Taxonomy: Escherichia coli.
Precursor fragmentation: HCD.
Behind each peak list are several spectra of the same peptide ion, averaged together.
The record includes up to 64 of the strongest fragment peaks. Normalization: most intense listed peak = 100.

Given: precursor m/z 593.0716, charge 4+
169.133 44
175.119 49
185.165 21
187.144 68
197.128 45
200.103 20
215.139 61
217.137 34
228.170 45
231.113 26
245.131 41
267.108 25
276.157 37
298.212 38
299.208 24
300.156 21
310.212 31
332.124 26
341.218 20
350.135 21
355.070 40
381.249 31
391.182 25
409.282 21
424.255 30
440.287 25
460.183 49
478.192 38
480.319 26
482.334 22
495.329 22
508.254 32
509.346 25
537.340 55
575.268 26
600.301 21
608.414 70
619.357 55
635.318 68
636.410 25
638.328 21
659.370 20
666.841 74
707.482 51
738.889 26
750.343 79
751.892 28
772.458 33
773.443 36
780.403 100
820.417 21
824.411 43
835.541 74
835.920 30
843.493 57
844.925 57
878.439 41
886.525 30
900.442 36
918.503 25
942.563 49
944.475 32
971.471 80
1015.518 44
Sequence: LAIALAQEGGIGFIHKN(deam)MSIER (prob. 99%)
Calculated monoisotopic mass: 2368.2573 Da
Intensity explained: 28%
Backbone bonds with an ion: 12 of 21
Protein: Inosine-5'-monophosphate dehydrogenase (guaB, P0ADG7)
Order taken from the database: L1-I3, A4-L5, A6-Q7, G10-I11, F13-I14, M18-E21
Explained peaks: 175.119 (y1), 298.212 (b3), 482.334 (b5), 508.254 (y8^2+), 635.318 (y5), 638.328 (y10^2+), 666.841 (y11^2+), 750.343 (y6), 751.892 (y13^2+), 780.403 (y14^2+), 835.920 (y15-H2O^2+), 844.925 (y15^2+), 878.439 (y7), 900.442 (y16-NH3^2+), 944.475 (y17^2+)